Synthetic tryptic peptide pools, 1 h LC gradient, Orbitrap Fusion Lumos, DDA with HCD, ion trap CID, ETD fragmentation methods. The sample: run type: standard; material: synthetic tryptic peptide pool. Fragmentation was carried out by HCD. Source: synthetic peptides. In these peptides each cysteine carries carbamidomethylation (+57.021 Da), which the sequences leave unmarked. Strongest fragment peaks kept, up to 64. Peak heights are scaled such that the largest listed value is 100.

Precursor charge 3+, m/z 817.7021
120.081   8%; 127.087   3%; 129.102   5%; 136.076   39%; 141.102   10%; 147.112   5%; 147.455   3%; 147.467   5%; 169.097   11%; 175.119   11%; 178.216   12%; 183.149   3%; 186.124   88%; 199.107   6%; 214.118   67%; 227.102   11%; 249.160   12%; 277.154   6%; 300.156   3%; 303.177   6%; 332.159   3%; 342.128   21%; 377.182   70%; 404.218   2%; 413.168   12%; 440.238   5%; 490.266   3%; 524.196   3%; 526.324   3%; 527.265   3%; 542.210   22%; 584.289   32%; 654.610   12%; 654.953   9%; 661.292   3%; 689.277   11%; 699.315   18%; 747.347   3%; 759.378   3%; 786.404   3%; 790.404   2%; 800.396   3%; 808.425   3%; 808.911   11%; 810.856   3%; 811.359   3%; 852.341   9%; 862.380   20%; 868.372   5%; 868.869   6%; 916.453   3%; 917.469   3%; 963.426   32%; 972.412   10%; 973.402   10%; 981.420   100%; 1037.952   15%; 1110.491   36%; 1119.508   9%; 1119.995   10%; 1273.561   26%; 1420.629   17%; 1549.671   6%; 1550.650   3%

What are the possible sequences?
1) NVYLPEDAEFYFTYDGSHQR [0.99]

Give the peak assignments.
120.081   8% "imm(F)"; 127.087   3% "?"; 129.102   5% "?"; 136.076   39% "imm(Y)"; 141.102   10% "?"; 147.112   5% "?"; 147.455   3% "?"; 147.467   5% "?"; 169.097   11% "?"; 175.119   11% "y1"; 178.216   12% "?"; 183.149   3% "?"; 186.124   88% "a2"; 199.107   6% "int(PE-CO)"; 214.118   67% "b2"; 227.102   11% "int(PE)"; 249.160   12% "int(YL-CO)"; 277.154   6% "int(YL)"; 300.156   3% "?"; 303.177   6% "y2"; 332.159   3% "?"; 342.128   21% "int(PED)"; 377.182   70% "b3"; 404.218   2% "?"; 413.168   12% "int(PEDA)"; 440.238   5% "y3"; 490.266   3% "b4"; 524.196   3% "?"; 526.324   3% "?"; 527.265   3% "y4"; 542.210   22% "int(PEDAE)"; 584.289   32% "y5"; 654.610   12% "?"; 654.953   9% "?"; 661.292   3% "?"; 689.277   11% "int(PEDAEF)"; 699.315   18% "y6"; 747.347   3% "?"; 759.378   3% "?"; 786.404   3% "?"; 790.404   2% "?"; 800.396   3% "?"; 808.425   3% "?"; 808.911   11% "?"; 810.856   3% "y13(2+)"; 811.359   3% "y13(2+) 13C"; 852.341   9% "?"; 862.380   20% "y7"; 868.372   5% "y14(2+)"; 868.869   6% "y14(2+) 13C"; 916.453   3% "?"; 917.469   3% "?"; 963.426   32% "y8"; 972.412   10% "y16-H2O(2+)"; 973.402   10% "?"; 981.420   100% "y16(2+)"; 1037.952   15% "y17(2+)"; 1110.491   36% "y9"; 1119.508   9% "?"; 1119.995   10% "?"; 1273.561   26% "y10"; 1420.629   17% "y11"; 1549.671   6% "y12"; 1550.650   3% "y12 13C"

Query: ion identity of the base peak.
The peak at m/z 981.420 comes from y16(2+), that is, the last 16 residues (PEDAEFYFTYDGSHQR), charge 2+.

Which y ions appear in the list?
y1, y2, y3, y4, y5, y6, y7, y8, y9, y10, y11, y12, y13, y14, y16 and y17.